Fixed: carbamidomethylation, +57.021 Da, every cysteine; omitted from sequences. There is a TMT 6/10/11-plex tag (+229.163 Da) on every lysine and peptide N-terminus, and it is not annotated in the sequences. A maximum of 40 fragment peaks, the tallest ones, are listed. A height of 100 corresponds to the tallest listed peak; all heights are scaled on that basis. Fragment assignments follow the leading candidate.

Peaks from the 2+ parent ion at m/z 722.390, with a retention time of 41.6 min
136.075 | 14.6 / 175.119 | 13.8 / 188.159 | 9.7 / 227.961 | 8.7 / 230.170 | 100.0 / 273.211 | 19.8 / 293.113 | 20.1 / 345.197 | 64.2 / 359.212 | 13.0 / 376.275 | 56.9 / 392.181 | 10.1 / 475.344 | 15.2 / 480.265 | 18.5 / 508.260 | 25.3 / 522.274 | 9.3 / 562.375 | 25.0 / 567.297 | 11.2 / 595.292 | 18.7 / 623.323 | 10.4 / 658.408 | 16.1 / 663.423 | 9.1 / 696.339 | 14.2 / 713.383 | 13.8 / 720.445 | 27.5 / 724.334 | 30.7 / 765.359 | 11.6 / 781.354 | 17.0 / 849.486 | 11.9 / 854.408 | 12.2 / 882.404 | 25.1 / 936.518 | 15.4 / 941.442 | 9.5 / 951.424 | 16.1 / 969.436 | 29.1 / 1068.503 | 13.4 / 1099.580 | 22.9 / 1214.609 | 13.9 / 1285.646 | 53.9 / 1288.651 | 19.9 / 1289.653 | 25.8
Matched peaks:
376.275	y1 +K
475.344	y2 +V
562.375	y3 +S
663.423	y4 +T
720.445	y5 +G
849.486	y6 +E
936.518	y7 +S
1099.580	y8 +Y
345.197	b1 +D
508.260	b2 +Y
595.292	b3 +S
724.334	b4 +E
781.354	b5 +G
882.404	b6 +T
969.436	b7 +S
1068.503	b8 +V
951.424	b7-H2O
480.265	a2
567.297	a3
696.339	a4
854.408	a6
941.442	a7
713.383	prec-H2O 2+
136.075	immonium Y
230.170	tag ion
Best hit: DYSEGTSVK
Reliability: near certain
Backbone bonds with an ion: 8 of 8
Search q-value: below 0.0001
Protein match: Ras modification protein ERF4 (Dmel\CG5447, A0A0B4KH14)
Species: Drosophila melanogaster
Observed mass: 1442.765 Da

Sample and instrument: Organism of origin: Drosophila melanogaster. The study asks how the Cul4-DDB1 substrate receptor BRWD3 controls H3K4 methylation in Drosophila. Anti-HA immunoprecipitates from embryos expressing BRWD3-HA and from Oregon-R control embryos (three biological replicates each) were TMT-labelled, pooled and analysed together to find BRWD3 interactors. The sample: material: embryos; time: 18-24 h after egg laying; extract: anti-HA immunoprecipitation; mixed conditions: BRWD3-HA IP and Oregon-R control IP, 3 replicates each. Digestion was done with trypsin. Acquisition: HCD on Orbitrap Fusion.